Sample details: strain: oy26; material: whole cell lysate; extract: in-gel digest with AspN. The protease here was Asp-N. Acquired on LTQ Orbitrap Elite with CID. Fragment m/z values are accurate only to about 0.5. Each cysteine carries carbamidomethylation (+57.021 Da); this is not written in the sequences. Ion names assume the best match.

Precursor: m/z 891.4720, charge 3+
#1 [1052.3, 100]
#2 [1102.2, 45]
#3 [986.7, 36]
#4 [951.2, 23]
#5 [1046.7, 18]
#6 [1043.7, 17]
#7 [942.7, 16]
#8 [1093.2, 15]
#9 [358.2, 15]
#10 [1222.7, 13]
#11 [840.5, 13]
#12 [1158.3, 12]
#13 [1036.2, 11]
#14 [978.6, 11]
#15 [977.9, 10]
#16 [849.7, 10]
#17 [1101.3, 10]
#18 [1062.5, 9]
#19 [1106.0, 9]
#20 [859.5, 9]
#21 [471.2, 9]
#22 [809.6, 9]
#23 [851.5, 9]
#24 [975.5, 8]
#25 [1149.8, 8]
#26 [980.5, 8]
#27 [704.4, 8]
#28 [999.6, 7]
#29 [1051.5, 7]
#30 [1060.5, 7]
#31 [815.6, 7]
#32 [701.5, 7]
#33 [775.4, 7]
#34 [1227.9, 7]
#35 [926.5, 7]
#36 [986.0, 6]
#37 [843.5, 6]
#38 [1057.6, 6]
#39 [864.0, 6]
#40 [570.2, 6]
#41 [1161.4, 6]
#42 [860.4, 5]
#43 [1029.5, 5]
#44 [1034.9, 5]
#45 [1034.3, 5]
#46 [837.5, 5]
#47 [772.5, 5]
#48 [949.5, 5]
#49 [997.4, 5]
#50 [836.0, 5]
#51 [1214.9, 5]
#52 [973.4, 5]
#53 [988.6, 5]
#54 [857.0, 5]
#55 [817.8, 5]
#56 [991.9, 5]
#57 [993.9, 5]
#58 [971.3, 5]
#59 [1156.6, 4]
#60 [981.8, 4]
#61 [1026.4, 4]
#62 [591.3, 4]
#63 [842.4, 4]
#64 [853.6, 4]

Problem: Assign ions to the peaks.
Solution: 1052.3 = y20^2, 986.7 = y19^2, 951.2 = y18^2, 1046.7 = y10, 358.2 = b3, 1222.7 = y23^2, 840.5 = b16-H2O^2, 1158.3 = y22^2, 849.7 = b16^2, 1106.0 = b21^2, 859.5 = y8-NH3, 471.2 = b4, 851.5 = y16^2, 975.5 = y9, 704.4 = y6, 775.4 = y7, 570.2 = b5, 860.4 = y8-NH3 13C, 772.5 = b7, 949.5 = b18^2, 971.3 = b9, 591.3 = y5

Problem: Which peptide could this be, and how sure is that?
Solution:
1. DIELVMAQANVSRAKAVTALKENNS	0.99

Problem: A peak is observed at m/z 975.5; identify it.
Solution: That peak, m/z 975.5, is y9: the last 9 residues (VTALKENNS), charge 1+.

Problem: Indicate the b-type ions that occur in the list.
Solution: b3, b4, b5, b7, b9, b16, b18 and b21.

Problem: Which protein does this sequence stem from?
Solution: Nascent polypeptide-associated complex subunit alpha (egd2, P87147), residues 138 to 162.